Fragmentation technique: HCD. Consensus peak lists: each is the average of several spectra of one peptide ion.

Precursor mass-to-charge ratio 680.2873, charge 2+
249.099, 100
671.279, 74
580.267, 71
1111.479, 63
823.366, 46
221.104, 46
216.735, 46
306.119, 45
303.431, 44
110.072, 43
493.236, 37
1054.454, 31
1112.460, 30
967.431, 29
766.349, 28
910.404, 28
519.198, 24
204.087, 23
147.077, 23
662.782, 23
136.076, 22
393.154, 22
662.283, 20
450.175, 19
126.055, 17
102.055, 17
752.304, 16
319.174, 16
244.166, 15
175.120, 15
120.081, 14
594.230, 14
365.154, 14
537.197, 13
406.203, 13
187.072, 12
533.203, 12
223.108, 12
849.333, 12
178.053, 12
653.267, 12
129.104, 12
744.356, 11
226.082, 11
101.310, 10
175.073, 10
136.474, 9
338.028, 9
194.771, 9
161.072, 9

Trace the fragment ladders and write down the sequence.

The precursor at m/z 680.2873 with charge 2+ has a neutral mass of 1358.560 Da.

y ladder (C-terminus first), start = water + proton (19.018):
y1 175.120: +156.102 = R
y3 319.174: +144.054 = tentatively G + S, order unknown
y4 406.203: +87.029 = S
y5 493.236: +87.033 = S
y6 580.267: +87.031 = S
y7 766.349: +186.082 = W
y8 823.366: +57.017 = G
y9 910.404: +87.038 = S
y10 967.431: +57.027 = G
y11 1054.454: +87.023 = S
y12 1111.479: +57.025 = G
Step from the final y ion to the whole peptide (MH+): 248.09 = tentatively M(+15.99) + T, order unknown

b series, read from the N-terminus, starting from a proton (1.007):
b2 249.099: +248.092 = tentatively M(+15.99) + T, order unknown
b3 306.119: +57.020 = G
b4 393.154: +87.035 = S
b5 450.175: +57.021 = G
b6 537.197: +87.022 = S
b7 594.230: +57.033 = G

Together the steps give <gap 248.092>GSGSGWSSS<gap 144.054>R, with each open stretch written as its mass.

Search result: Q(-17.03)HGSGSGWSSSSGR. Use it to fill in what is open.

248.092 = Q(-17.03)H (calculated 248.091)
144.054 = SG (calculated 144.053)
Calculated mass 1358.560 Da; observed 1358.560 Da.

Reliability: 0.99
Fragment ions:
110.072 → H immonium
147.077 → internal-SS-CO
175.073 → internal-SS
175.120 → y1
221.104 → a2
249.099 → b2
306.119 → b3
319.174 → y3
365.154 → a4
393.154 → b4
406.203 → y4
450.175 → b5
493.236 → y5
519.198 → b6-H2O
537.197 → b6
580.267 → y6
594.230 → b7
671.279 → precursor-H2O++
766.349 → y7
823.366 → y8
849.333 → b9-H2O
910.404 → y9
967.431 → y10
1054.454 → y11
1111.479 → y12